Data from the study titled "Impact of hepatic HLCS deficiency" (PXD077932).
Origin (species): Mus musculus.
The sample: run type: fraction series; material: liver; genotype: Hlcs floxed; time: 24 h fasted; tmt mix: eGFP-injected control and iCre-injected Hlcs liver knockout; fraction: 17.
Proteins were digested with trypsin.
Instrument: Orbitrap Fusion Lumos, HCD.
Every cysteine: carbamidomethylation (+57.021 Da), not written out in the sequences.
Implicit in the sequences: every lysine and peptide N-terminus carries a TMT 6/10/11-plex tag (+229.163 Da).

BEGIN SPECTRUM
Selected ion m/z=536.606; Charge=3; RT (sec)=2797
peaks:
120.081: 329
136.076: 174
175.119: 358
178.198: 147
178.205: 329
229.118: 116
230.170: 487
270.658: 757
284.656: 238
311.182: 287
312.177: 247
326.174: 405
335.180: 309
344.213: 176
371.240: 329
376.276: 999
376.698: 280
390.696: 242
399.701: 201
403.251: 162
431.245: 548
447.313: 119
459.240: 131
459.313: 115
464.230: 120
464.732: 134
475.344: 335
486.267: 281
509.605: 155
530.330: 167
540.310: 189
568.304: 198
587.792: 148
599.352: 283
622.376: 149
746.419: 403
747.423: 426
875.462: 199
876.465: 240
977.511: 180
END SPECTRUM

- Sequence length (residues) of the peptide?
  Number of residues: 11.

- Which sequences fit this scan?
  1. NSHTEFLDIM(+15.99)R (confidence 99%)

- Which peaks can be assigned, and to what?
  {"b2": 431.245, "intact tag": 230.170, "b4-H2O²⁺": 326.174, "y6-CH4SO": 746.419, "y1": 175.119, "y3-CH4SO": 371.240, "immonium F": 120.081, "b4²⁺": 335.180, "y5-CH4SO": 599.352, "y4-CH4SO": 486.267, "b5-H2O²⁺": 390.696, "b3²⁺": 284.656, "b5²⁺": 399.701, "y7-CH4SO": 875.462, "b3": 568.304, "a3": 540.310, "b1": 344.213, "a2": 403.251, "b6-H2O²⁺ iso1": 464.732, "b6-H2O²⁺": 464.230}

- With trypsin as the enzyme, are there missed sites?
  No, none.